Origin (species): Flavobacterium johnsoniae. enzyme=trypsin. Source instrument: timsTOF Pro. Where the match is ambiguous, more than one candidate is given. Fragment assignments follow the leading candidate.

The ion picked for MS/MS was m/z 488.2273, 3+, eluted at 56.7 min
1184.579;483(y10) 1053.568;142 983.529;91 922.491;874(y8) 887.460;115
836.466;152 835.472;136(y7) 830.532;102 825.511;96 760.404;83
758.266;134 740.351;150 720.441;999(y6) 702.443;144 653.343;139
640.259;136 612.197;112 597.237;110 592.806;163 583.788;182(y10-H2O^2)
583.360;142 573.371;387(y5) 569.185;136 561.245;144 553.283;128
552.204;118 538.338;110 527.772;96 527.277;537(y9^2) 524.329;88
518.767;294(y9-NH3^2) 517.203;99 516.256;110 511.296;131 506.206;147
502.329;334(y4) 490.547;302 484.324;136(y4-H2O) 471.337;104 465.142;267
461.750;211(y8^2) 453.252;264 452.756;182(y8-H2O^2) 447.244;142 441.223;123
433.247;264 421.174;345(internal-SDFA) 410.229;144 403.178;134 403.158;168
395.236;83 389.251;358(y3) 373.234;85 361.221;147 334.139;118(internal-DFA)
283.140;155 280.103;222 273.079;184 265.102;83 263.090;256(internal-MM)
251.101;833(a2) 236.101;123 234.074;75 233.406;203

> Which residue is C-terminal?
K, lysine.

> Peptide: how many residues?
Length: 12 residues.

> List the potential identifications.
1) DYMMSDFALNKK	99%

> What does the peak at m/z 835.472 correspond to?
At m/z 835.472: y7, corresponding to the last 7 residues (DFALNKK), charge 1+.

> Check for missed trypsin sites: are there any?
The chain stayed uncut after K11, which makes 1.